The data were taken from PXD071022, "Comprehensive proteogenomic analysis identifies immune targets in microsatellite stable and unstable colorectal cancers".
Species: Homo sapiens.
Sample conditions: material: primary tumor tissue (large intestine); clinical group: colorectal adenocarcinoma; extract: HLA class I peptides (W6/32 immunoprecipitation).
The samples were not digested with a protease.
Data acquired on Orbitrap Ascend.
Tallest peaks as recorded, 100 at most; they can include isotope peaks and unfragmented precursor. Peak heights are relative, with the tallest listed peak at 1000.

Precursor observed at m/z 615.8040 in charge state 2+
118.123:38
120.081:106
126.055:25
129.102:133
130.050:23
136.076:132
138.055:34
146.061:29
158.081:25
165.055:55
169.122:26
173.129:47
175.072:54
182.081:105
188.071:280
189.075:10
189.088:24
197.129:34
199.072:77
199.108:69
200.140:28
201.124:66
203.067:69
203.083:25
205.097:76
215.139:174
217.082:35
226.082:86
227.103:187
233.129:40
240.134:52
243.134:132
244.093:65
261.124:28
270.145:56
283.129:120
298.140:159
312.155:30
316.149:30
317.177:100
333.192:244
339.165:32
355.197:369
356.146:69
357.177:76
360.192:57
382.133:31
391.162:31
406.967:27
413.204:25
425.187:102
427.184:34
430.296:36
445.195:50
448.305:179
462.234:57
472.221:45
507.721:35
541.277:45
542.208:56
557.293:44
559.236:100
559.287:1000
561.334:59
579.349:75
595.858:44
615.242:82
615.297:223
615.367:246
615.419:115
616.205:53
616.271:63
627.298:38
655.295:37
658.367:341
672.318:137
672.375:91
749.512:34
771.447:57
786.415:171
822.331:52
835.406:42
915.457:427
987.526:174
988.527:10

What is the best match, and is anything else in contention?
DSLENIPEKW
Assignment confidence: confident

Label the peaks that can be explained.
{"205.097": "y1", "333.192": "y2", "462.234": "y3", "559.287": "y4", "672.375": "y5", "786.415": "y6", "915.457": "y7", "203.067": "b2", "316.149": "b3", "445.195": "b4", "559.236": "b5", "672.318": "b6", "541.277": "y4-18", "298.140": "b3-18", "427.184": "b4-18", "542.208": "b5-17", "655.295": "b6-17", "175.072": "a2", "339.165": "internal LEN-18", "355.197": "internal PEK", "357.177": "internal LEN"}

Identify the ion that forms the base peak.
The signal at m/z 559.287 corresponds to y4, namely the last 4 residues (PEKW), charge 1+.

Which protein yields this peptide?
Transforming protein RhoA (RHOA, P61586), residues 90 to 99 (not unique: other genes encoding it, 2).

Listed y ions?
y1, y2, y3, y4, y5, y6 and y7.

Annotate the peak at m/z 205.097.
You are looking at y1 at m/z 205.097, which corresponds to the last residue (W), charge 1+.